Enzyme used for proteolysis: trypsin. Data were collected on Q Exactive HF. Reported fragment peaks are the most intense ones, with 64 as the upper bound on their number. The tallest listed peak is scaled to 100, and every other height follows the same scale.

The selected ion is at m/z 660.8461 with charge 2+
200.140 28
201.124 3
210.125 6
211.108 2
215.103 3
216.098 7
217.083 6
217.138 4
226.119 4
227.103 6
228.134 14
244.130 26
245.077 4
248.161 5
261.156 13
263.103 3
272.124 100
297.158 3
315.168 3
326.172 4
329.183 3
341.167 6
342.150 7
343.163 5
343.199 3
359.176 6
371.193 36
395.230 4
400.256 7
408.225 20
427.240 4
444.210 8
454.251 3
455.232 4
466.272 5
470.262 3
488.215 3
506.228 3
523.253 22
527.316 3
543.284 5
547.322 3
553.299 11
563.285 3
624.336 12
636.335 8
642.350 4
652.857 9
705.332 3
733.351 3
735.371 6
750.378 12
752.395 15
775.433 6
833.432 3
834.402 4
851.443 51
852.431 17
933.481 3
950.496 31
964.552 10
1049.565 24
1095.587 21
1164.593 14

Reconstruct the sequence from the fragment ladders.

For the precursor at m/z 660.8461 in charge state 2+, the neutral mass is 1319.678 Da.

y series (read from the C-terminus; start 19.018, water plus a proton):
y2 261.156: +242.138 = possibly E + L/I, or K + N (order not shown)
y3 408.225: +147.069 = F
y4 523.253: +115.028 = D
y5 636.335: +113.082 = L/I
y6 750.378: +114.043 = N
y8 950.496: +200.118 = possibly L/I + S, or T + V (order not shown)
y9 1049.565: +99.069 = V
y10 1164.593: +115.028 = D
Interval from the last y ion to the full peptide (MH+): 156.09 = V with the terminal +57.02

In the b series, reading runs from the N-terminus and begins at a proton (1.007):
b2 272.124: +271.117 = possibly D + R (order not shown)
b3 371.193: +99.069 = V
b4 470.262: +99.069 = V

Across the two ladders, b 470.262 to the complement of y 750.378: 101.05 = T

Reading, N- to C-terminus: (+57.02)-VDVVTNLDF[242.138] (unresolved stretches are given as masses). L = Leu or Ile.

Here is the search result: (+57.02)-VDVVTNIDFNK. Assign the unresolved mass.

Gap 242.138 -> NK (242.138)
Whole peptide: calculated 1319.672 Da, measured 1319.678.

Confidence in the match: 0.90
Peak annotations: NI-CO internal at 200.140 | VT internal at 201.124 | DV internal at 215.103 | TN internal at 216.098 | NI internal at 228.134 | a2+ at 244.130 | y2+ at 261.156 | DF internal at 263.103 | b2+ at 272.124 | VTN-H2O internal at 297.158 | VTN internal at 315.168 | TNI internal at 329.183 | NID internal at 343.163 | a3+ at 343.199 | b3+ at 371.193 | y3+ at 408.225 | TNID internal at 444.210 | b4+ at 470.262 | y4-NH3+ at 506.228 | y4+ at 523.253 | b5-H2O+ at 553.299 | y5+ at 636.335 | y6-NH3+ at 733.351 | y6+ at 750.378 | y7-NH3+ at 834.402 | y8+ at 950.496 | y9+ at 1049.565 | y10+ at 1164.593